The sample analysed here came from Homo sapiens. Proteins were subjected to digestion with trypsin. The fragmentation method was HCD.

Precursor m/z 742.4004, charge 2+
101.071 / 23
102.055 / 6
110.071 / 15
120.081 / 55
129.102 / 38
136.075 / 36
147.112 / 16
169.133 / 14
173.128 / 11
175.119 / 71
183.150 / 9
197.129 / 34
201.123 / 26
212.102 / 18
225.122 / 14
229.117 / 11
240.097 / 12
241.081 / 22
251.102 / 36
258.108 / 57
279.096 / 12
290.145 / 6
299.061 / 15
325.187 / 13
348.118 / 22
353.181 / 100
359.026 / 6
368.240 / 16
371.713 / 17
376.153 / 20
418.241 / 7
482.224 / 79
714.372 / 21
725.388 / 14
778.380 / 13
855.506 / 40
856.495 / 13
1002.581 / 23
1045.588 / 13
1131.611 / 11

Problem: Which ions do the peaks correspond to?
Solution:
101.071 → imm Q
102.055 → imm E
120.081 → imm F
175.119 → y1
197.129 → a2
212.102 → int PN
225.122 → b2
240.097 → int QE-H2O
258.108 → int QE
290.145 → y2
325.187 → a3
353.181 → b3
371.713 → y6++
418.241 → y3
482.224 → b4
725.388 → y6-NH3
855.506 → y7
1002.581 → y8
1131.611 → y9

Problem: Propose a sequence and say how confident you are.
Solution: (pyro)-QLQEFIPNIKDR
Probability: 99%

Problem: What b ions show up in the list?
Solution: b2, b3 and b4.

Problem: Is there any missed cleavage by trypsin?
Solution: 1, on the C-terminal side of K10.